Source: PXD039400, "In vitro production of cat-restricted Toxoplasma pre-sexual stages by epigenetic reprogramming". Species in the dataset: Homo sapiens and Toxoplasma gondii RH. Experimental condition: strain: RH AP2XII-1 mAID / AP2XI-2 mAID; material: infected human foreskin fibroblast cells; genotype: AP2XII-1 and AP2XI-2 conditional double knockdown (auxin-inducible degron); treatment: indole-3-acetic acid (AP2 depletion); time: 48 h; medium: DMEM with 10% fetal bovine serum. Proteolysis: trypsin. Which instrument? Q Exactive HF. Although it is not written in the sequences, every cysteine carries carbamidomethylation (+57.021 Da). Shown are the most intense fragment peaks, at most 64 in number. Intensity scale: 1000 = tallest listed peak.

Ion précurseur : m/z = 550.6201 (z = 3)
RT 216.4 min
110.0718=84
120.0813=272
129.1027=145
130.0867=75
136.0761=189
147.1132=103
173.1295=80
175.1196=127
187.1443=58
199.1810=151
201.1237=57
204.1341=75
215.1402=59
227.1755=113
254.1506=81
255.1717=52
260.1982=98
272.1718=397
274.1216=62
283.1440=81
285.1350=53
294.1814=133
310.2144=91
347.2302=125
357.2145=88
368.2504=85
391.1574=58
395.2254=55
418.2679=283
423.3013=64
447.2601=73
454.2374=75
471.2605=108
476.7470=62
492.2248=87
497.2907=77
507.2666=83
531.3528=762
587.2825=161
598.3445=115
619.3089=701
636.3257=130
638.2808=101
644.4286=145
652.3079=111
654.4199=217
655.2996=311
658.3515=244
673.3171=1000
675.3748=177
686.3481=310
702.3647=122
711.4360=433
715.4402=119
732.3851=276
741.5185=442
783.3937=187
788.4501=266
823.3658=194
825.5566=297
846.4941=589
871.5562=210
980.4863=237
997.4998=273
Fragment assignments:
147.1132: y1
260.1982: y2
347.2302: y3
418.2679: y4
531.3528: y5
846.4941: y8
357.2145: b3
471.2605: b4
673.3171: b6
129.1027: y1-H2O
130.0867: y1-NH3
201.1237: y4-NH3 2+
Match: KDLNSDMDSILASLK
Estimated confidence: firm
Modifications: none; Monoisotopic mass: 1648.8342 Da; Precursor error: +2.6 ppm; Explained intensity: 28%; Cleavages seen: 9 of 14; Protein's organism: Homo sapiens; Measured neutral mass: 1648.838 Da; Residues the ladder does not order: K1-L3, S5-D6, D8-I10